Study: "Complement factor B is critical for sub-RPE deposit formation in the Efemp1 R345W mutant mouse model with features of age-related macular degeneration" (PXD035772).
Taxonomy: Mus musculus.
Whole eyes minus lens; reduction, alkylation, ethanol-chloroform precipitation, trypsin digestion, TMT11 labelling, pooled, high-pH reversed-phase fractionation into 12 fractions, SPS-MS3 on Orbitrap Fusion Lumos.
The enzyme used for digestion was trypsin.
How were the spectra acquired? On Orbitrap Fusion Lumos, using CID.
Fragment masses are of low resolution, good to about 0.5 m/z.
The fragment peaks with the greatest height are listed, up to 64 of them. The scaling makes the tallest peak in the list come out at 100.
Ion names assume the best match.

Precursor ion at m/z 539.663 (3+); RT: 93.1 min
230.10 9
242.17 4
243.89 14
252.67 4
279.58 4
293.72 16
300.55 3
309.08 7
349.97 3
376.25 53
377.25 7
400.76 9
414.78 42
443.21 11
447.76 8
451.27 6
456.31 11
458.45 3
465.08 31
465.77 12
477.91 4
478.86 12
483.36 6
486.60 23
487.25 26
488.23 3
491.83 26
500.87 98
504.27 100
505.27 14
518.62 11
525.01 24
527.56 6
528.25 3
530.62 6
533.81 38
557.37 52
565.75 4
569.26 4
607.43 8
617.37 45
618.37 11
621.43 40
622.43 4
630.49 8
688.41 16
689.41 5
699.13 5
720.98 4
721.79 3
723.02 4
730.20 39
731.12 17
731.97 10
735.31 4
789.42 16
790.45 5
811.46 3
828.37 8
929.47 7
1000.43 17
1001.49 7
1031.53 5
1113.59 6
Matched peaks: y1 (376.25); y2 (504.27); y2++ (252.67); y3 (617.37); y4 (688.41); y5 (789.42); y7 (1031.53); b3++ (293.72); b5 (828.37); b5++ (414.78); b6 (929.47); b6++ (465.08); b7 (1000.43); b7++ (500.87); b8 (1113.59); b8++ (557.37); b9++ (621.43); y2-NH3 (487.25); b3-NH3 (569.26); b6-H2O++ (456.31); b7-H2O++ (491.83); precursor-H2O+++ (533.81); y1 13C (377.25); y2-NH3 13C (488.23); y2 13C (505.27); y3 13C (618.37); y4 13C (689.41); y5 13C (790.45); b7 13C (1001.49)
Putative peptide: [+229.1629]-RAELETALQK[+229.1629], high
Mods: a TMT 6/10/11-plex tag on the N-terminus and a TMT 6/10/11-plex tag on K10
Formula: C65[13C]8H127N17[15N]2O21
Calculated mass: 1615.9663 Da
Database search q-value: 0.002
Protein: Keratin, type II cytoskeletal 4 (Krt4, P07744)
Position in protein: 410-419
Organism: Mus musculus
Precursor neutral mass: 1615.967 Da
Order not fixed by the main ion series: R1-E3, L4-E5